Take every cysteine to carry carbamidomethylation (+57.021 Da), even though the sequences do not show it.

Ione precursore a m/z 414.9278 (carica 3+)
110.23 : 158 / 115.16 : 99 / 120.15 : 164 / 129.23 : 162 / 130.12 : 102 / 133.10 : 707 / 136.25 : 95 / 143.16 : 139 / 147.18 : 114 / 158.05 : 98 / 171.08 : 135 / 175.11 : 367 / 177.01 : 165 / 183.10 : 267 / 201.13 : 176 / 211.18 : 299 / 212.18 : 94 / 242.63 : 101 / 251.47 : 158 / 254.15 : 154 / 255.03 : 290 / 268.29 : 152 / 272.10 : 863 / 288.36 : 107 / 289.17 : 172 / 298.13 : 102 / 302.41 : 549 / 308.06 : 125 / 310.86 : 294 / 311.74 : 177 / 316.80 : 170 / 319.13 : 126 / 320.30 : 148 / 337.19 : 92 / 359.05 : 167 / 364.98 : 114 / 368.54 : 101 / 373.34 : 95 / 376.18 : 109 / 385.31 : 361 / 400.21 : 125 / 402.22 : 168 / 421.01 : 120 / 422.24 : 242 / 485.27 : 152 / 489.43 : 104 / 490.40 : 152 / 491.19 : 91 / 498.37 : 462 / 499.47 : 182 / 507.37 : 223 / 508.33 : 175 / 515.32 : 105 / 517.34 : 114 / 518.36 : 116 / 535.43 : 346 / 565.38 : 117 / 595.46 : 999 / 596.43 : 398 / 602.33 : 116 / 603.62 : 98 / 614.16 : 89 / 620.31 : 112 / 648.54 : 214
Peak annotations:
ion	m/z
y1 +R	175.11
y2 +P	272.10
y3 +I	385.31
y4 +L	498.37
y5 +P	595.46
y10++	565.38
b2 +LG	171.08
b5++ +LHN	268.29
b6 +I	648.54
b7++ +P	373.34
imm. H	110.23
y4 13C	499.47
y5 13C	596.43
Proposed peptide: LGLHNIPLIPR - very high, 99%
Molecular formula: C58H99N17O13 | Calculated monoisotopic mass: 1241.7608 Da | Mass error: +0.6 ppm | Intensity explained: 34% | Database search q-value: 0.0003 | Measured neutral mass: 1241.762 Da | Residues whose order the peaks leave open: L3-N5

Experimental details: This sample is of Methylorubrum extorquens PA1 origin. The sample: strain: PA1; material: bacterial cells. Proteins were cut into peptides with trypsin. Spectra from Orbitrap Fusion, fragmentation method HCD. The fragment scans are low resolution (about ±0.5 m/z).